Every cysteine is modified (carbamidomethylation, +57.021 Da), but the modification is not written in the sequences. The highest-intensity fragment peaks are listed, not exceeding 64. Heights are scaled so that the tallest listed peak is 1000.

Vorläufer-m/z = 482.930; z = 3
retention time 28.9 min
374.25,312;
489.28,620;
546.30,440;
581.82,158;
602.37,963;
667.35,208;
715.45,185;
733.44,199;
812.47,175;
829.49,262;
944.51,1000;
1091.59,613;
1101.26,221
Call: IGNAFDNIIDAKR
Confidence: almost certain, 99%
Monoisotopic mass: 1445.7627 Da; Intensity explained: 92%; Cleavages seen: 9 of 12; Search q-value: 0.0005; Order taken from the database: G2-N3, A11-R13
Peaks accounted for: 374.25 is y3, 489.28 is y4, 546.30 is y9²⁺, 581.82 is y10²⁺, 602.37 is y5, 667.35 is y12²⁺, 715.45 is y6, 812.47 is y7-NH3, 829.49 is y7, 944.51 is y8, 1091.59 is y9

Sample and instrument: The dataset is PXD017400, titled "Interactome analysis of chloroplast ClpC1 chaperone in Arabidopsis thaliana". The sample under study is from Arabidopsis thaliana. The sample: material: rosette leaf, StrepTactin affinity eluate. The digesting enzyme was trypsin. Spectrometer: Q Exactive.